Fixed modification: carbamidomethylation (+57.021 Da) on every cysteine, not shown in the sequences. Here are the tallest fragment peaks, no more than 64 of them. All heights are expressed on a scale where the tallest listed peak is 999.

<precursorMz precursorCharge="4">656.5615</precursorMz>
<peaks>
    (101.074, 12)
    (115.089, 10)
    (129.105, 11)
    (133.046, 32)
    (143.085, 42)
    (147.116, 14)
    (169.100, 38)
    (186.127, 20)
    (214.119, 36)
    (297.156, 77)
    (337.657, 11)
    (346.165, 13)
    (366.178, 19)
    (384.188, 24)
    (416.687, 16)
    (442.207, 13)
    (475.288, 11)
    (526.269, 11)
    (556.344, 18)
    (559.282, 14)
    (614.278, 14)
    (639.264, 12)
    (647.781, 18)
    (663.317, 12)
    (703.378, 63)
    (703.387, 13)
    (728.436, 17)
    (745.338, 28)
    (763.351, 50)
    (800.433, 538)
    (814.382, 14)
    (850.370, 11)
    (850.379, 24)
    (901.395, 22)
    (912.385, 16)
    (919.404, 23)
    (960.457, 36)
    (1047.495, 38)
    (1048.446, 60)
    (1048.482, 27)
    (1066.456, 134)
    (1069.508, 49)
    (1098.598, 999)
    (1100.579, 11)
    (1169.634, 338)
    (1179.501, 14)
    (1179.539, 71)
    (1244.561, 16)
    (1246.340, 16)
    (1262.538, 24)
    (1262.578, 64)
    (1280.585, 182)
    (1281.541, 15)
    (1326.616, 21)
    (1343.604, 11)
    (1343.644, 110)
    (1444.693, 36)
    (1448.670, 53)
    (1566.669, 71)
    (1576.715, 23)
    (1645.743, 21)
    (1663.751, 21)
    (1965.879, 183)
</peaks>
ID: AHHTGSTASSEITPAQSCPPMTVQK
Confidence: 0.99
Mods: only the fixed ones
Calculated monoisotopic mass: 2622.2166 Da
Precursor mass error: +0.1 ppm
Matched intensity: 45%
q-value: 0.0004
From protein: S phase cyclin A-associated protein in the endoplasmic reticulum (SCAPER, Q9BY12)
Location: 228-252
Taxon: Homo sapiens
Order taken from the database: A1-H3, T4-A8, S10-E11, P14-A15, P20-M21, T22-K25
Interpreted peaks:
mz,ion
297.156,internal PAQ
337.657,b7-18^2+
346.165,b3
384.188,internal PAQS
416.687,b9-18^2+
475.288,y4
526.269,internal PPMTV
663.317,y12-18^2+
703.378,y6
745.338,b8-18
763.351,b8
800.433,y7
850.379,b9
919.404,b10-18
960.457,y8
1047.495,y9
1048.446,b11-18
1066.456,b11
1179.539,b12
1262.578,b13-18
1280.585,b13
1326.616,y12-17
1343.644,y12
1444.693,y13
1448.670,b15
1576.715,b16
1645.743,b17-18
1663.751,b17

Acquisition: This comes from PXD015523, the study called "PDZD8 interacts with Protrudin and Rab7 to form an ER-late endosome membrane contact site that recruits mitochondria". The sample material stems from Homo sapiens. Recorded for this sample: strain: HCT116; material: cells; treatment: DSP crosslinking; extract: immunoprecipitation, on-bead tryptic digest. Digested with trypsin. Instrument used: Q Exactive Plus. The peak lists were processed by MaxQuant, which moves fragments of known charge to their 1+ m/z.